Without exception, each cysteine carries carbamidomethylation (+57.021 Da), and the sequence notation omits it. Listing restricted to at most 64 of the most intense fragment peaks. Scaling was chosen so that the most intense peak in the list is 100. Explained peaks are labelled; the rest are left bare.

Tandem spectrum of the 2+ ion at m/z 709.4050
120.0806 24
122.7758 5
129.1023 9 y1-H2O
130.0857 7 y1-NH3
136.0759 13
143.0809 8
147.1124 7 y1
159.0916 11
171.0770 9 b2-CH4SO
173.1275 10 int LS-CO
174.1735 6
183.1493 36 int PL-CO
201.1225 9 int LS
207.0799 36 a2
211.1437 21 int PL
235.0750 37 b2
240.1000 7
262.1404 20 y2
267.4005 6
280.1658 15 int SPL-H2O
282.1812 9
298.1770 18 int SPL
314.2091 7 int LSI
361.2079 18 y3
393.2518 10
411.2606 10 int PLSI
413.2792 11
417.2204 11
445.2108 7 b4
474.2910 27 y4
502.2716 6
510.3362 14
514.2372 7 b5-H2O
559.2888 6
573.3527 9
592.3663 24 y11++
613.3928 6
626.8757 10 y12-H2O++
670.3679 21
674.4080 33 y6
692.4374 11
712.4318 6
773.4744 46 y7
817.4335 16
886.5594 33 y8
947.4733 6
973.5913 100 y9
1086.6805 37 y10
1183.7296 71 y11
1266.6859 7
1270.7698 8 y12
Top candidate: M(ox)SPLSIVTVLVDK - very high, 99%
Molecular formula: C63H112N14O20S
Theoretical neutral mass: 1416.7898 Da
Cleavages seen: 11 of 12
Protein's organism: Rattus norvegicus
Order not shown by the fragments: T8-V9

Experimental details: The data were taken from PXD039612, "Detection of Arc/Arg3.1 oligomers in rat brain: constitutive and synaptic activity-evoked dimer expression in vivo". The sample originates from Rattus norvegicus. The peptides come from proteins digested with trypsin. Fragmentation by HCD; spectra measured on Orbitrap Exploris 480.